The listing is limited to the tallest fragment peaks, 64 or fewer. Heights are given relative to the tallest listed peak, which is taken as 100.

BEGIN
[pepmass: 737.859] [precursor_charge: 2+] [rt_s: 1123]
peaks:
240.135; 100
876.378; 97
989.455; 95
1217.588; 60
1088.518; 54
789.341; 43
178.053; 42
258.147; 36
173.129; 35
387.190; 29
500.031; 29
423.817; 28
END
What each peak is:
789.34	y6
876.38	y7
989.46	y8
1088.52	y9
1217.59	y10
258.15	b2
387.19	b3
240.14	b2-H2O
Ranked matches:
1. EKEVISSNDYYK, probability 0.90
Chemical formula: C65H99N15O24
Backbone bonds with an ion: 5 of 11
Observed mass: 1473.703 Da

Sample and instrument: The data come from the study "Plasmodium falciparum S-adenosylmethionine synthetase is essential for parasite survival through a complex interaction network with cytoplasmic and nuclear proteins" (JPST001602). Recorded for this sample: organism: Plasmodium falciparum; strain: NF54; extract: streptavidin pull-down of biotinylated proteins; method: nanoLC-MS/MS Orbitrap Exploris 480 DDA positive mode. For digestion, trypsin was used. Fragmentation mode: HCD.